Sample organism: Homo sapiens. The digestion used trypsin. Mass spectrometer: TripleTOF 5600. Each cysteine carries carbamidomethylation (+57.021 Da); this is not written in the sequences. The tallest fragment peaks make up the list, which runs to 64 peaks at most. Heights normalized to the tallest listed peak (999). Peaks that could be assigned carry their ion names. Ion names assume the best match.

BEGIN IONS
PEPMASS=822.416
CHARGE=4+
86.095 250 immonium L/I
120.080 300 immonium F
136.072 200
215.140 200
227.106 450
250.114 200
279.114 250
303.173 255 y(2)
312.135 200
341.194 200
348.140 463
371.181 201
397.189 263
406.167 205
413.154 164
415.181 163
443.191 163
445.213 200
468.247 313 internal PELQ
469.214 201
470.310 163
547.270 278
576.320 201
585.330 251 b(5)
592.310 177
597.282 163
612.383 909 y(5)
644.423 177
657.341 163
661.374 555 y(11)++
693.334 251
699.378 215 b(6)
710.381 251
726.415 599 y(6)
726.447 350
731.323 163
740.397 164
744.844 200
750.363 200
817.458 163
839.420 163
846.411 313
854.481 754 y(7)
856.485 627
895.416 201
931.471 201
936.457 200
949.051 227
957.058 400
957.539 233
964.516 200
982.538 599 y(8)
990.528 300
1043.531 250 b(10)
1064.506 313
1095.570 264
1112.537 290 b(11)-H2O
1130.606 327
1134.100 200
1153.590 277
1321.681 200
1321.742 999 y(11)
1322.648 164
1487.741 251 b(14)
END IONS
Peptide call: KLDLDNSGSLSVEEFMSLPELQQNPLVQR, strong
Modifications: none
Share of listed intensity explained: 37%
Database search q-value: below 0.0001
Protein: Calcineurin subunit B type 1 (PPP3R1, P63098)
Species: Homo sapiens